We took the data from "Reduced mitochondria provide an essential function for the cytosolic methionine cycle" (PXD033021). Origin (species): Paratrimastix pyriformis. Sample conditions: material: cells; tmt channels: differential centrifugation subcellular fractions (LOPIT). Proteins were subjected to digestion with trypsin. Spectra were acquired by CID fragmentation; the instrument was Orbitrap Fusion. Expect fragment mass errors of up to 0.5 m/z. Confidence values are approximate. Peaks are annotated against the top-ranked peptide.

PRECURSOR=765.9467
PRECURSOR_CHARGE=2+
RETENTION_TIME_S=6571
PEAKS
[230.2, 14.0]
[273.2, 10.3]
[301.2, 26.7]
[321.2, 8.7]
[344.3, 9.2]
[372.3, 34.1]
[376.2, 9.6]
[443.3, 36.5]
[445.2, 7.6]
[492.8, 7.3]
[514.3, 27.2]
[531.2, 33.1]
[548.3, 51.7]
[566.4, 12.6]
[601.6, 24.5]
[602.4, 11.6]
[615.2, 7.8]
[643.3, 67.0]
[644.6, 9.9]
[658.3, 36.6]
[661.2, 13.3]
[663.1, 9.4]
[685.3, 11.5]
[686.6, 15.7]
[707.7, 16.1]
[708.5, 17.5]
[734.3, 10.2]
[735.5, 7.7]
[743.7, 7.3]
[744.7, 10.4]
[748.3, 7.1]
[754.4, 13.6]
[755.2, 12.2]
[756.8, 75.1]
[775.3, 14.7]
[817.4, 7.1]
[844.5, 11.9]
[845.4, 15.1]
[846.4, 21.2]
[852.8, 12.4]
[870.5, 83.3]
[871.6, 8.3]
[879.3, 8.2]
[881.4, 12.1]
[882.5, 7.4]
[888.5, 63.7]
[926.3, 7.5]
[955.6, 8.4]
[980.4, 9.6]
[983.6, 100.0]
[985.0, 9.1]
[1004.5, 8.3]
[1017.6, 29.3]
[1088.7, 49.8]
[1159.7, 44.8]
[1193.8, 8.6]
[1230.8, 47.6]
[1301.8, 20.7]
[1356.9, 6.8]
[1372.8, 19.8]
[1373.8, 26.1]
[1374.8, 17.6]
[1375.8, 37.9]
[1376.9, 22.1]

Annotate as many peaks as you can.
273.2 = a(1), 301.2 = b(1), 321.2 = y(2)-17, 344.3 = a(2), 372.3 = b(2), 443.3 = b(3), 445.2 = y(7)^2+, 514.3 = b(4), 548.3 = y(4), 643.3 = b(5), 756.8 = precursor-18^2+, 870.5 = b(7), 871.6 = b(7) iso1, 888.5 = y(7), 955.6 = a(8), 983.6 = b(8), 1017.6 = y(8), 1088.7 = y(9), 1159.7 = y(10), 1193.8 = b(10), 1230.8 = y(11), 1356.9 = b(11)

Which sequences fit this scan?
1) (tmt)-AAAAELNIPLYR (confidence 99%)

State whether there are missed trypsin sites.
The peptide contains none.